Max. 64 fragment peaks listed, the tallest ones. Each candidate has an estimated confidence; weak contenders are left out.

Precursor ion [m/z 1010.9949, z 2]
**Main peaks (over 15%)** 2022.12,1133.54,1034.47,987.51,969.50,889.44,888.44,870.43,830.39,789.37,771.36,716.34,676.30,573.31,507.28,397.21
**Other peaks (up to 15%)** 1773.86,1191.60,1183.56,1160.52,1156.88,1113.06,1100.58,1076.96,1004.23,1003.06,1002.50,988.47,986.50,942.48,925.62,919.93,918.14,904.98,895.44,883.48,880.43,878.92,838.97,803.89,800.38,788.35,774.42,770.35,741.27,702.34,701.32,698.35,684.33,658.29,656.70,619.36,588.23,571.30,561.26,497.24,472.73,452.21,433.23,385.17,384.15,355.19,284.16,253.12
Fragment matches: y7 716.34, y8 830.39, y10 1034.47, y11 1133.54, b6 676.30, b7 789.37, b8 888.44, b9 987.51, b11 1191.60, y7-18 698.35, b4-18 397.21, b6-18 658.29, b7-18 771.36, b8-18 870.43, b9-18 969.50, precursor-17^2 1002.50
Interpretation: DVSLTC(cam)LVVGFNPGDISVE (confidence 90%)
Modifications: carbamidomethylation on C6
Chemical formula: C88H141N21O31S
Error: -3.5 ppm
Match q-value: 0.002
Observed mass: 2019.975 Da

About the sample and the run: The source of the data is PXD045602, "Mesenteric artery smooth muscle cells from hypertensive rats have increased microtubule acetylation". Species of origin: Rattus norvegicus. The study asks whether microtubule acetylation in mesenteric artery smooth muscle is altered in spontaneously hypertensive rats compared with normotensive rats. Mesenteric arteries were immunoprecipitated with anti-acetylated tubulin antibodies and analysed by mass spectrometry. Functional tests used the HDAC-6 inhibitor tubacin. The proteins underwent trypsin digestion. MS instrument: timsTOF Pro. Processing: isotope clusters collapsed and converted to charge 1; other peaks left as measured.